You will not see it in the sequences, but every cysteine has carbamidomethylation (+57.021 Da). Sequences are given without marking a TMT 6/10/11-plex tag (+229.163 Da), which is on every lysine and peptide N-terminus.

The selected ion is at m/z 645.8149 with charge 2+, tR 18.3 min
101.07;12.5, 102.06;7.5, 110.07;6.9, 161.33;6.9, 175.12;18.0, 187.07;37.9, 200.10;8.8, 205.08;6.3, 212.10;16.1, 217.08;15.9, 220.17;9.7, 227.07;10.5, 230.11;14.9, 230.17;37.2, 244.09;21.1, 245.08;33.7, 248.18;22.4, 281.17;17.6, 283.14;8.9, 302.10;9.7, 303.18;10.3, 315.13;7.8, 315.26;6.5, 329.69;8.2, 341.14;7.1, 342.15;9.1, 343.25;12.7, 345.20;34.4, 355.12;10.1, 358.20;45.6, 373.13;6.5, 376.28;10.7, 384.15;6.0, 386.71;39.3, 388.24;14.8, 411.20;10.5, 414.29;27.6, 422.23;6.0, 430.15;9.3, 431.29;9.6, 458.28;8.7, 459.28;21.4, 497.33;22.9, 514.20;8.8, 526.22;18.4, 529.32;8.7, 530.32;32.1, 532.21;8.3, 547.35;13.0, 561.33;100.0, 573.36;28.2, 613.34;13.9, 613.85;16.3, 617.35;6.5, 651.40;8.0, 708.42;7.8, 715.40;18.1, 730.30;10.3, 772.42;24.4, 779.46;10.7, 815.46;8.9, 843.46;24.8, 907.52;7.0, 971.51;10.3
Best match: IAM(+15.99)PGGAQDEG
Certainty: 99%
Modified residues: oxidation on M3 | Formula: C50[13C]4H88N13[15N]O20S | Calculated mass: 1289.6125 Da | Error: +2.2 ppm | Cleavages seen: 8 of 10 | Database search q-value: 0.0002 | Source protein: Type I-E CRISPR-associated protein Cas5/CasD (cas5e, A0ABX6NCV5) | Protein positions: 235-245 | Observed mass: 1289.615 Da | Order taken from the database: P4-G5, E10-G11
Identified fragments: 205.08 is y2 | 730.30 is y8 | 343.25 is b1 | 414.29 is b2 | 561.33 is b3 | 715.40 is b5 | 772.42 is b6 | 843.46 is b7 | 971.51 is b8 | 187.07 is y2-H2O | 302.10 is y3-H2O | 430.15 is y4-H2O | 497.33 is b3-CH4SO | 651.40 is b5-CH4SO | 708.42 is b6-CH4SO | 779.46 is b7-CH4SO | 907.52 is b8-CH4SO | 315.26 is a1 | 815.46 is a7 | 212.10 is PGG internal | 283.14 is PGGA internal | 315.13 is AQD internal | 355.12 is QDE-H2O internal | 373.13 is QDE internal | 411.20 is PGGAQ internal | 526.22 is PGGAQD internal | 101.07 is Q immonium | 102.06 is E immonium | 230.17 is tag ion

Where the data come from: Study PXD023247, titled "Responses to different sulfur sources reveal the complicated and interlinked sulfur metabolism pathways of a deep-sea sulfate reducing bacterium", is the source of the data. Organism(s): Oceanidesulfovibrio marinus. Recorded for this sample: run type: fraction series; strain: CS1; material: cells. The digest was prepared with trypsin. Fragmentation: HCD; instrument: Q Exactive Plus.